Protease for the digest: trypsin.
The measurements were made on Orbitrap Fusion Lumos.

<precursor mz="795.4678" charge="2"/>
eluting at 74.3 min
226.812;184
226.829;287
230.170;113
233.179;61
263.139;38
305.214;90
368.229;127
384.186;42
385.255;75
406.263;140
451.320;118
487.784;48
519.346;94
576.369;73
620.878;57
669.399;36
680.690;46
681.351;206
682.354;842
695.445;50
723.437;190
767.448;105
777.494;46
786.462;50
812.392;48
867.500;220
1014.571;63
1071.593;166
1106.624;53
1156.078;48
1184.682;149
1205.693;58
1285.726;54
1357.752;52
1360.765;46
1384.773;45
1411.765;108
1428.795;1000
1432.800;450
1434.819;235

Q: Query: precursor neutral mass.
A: 1588.921 Da = 2 × (m/z − 1.00728).

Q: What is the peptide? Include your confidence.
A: [TMTpro]-TIGFPTANVPLR
Posterior probability: 99%

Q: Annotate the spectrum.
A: y8 867.500 | b4 723.437 | y10 1071.593 | y11 1184.682 | b1 406.263 | y3-NH3 368.229 | b2 519.346 | tag ion 305.214 | y3 385.255 | b3 576.369 | y9 1014.571 | b9 1205.693 | b10-NH3 1285.726 | b8 1106.624 | parent-H2O^2 786.462 | a4 695.445 | internal PTAN 384.186 | y6 669.399

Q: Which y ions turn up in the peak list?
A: y3, y6, y8, y9, y10 and y11.